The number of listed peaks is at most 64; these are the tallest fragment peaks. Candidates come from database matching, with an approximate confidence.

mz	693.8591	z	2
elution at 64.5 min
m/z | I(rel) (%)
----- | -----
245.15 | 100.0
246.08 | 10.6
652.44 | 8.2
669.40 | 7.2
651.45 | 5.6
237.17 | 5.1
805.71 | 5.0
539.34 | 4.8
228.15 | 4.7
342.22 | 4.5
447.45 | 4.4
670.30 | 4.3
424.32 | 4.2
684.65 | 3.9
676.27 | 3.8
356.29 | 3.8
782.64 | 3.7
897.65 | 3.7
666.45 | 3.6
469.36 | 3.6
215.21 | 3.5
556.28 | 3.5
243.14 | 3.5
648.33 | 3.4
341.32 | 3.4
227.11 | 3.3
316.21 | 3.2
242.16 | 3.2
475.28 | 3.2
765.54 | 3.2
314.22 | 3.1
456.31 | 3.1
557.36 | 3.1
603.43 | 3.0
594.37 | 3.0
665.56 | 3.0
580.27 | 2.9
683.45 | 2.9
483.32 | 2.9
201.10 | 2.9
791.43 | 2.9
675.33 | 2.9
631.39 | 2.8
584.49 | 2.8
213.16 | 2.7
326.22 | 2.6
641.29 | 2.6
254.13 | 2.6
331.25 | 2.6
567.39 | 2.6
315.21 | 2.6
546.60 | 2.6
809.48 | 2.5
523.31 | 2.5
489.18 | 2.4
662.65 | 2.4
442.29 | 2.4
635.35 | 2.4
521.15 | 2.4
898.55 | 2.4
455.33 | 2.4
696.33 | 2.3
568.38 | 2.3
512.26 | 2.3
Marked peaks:
* 215.21 = b2
* 227.11 = y2-H2O
* 245.15 = y2
* 314.22 = b3
* 316.21 = y3
* 424.32 = b4-H2O
* 442.29 = b4
* 539.34 = b5-NH3
* 556.28 = b5
* 651.45 = b6-H2O
* 652.44 = b6-NH3
* 669.40 = b6
* 765.54 = b7-NH3
* 782.64 = b7
* 897.65 = b8
* 898.55 = b8 isotope
First choice: TLVQNLLDSSAPE (confidence 0.99)
Modifications: none
Elemental formula: C59H99N15O23
Calculated monoisotopic mass: 1385.7038 Da
Cleavages seen: 9 of 12
Protein match: Small ribosomal subunit protein uS4c (rps4, P56799)
Termini: one end was not made by the enzyme

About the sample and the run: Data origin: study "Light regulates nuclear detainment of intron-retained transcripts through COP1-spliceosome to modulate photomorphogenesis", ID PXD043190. The sample analysed here came from Arabidopsis thaliana. Experimental condition: genotype: DCS4 overexpression (Flag tag); treatment: immunoprecipitation bait DCS4 (Flag tag). The enzyme used for digestion was trypsin. These are HCD spectra acquired on Orbitrap Fusion. Fragment tolerance: 0.5 m/z.